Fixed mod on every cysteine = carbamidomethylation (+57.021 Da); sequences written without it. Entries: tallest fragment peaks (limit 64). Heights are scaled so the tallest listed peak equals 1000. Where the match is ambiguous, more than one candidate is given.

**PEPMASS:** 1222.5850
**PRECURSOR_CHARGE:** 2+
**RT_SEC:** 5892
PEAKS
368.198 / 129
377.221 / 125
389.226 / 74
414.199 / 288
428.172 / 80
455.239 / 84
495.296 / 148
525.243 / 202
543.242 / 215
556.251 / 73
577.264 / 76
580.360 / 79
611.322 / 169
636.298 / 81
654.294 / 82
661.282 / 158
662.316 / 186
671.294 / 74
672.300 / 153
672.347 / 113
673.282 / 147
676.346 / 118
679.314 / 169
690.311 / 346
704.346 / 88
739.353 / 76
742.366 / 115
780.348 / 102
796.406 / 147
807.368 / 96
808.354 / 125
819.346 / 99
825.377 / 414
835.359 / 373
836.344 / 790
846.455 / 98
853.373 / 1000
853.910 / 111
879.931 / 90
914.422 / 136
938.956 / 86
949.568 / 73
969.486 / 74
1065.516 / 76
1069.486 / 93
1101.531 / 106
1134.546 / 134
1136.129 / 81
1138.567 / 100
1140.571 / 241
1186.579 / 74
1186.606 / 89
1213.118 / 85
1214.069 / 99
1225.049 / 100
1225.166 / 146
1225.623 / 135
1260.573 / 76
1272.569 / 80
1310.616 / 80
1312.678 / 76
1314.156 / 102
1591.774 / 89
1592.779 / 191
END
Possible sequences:
- ENGIEFYPLAGDPADLMSFMVK, 90%
Theoretical neutral mass: 2443.1440 Da
Share of listed intensity explained: 52%
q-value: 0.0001
Observed mass: 2443.155 Da
Order not fixed by the main ion series: E1-I4, P8-A10, G11-D12, P13-L16, S18-F19, M20-K22
Marked peaks: y3 (377.22), b4 (414.20), b5 (543.24), y5 (611.32), a6 (662.32), b6-H2O (672.30), b6-NH3 (673.28), b6 (690.31), y14-NH3++ (739.35), y6 (742.37), y15++ (796.41), a7 (825.38), b7-H2O (835.36), b7-NH3 (836.34), b7 (853.37), b10 (1134.55), y10 (1138.57), prec-NH3++ (1214.07), y12 (1310.62), y15 (1591.77)

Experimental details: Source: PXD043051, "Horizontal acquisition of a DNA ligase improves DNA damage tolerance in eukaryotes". Sampled organism(s): Adineta vaga. Recorded for this sample: material: whole animal soluble protein extract. Proteins were proteolysed with trypsin. The mass spectrometer used for acquisition was timsTOF Pro.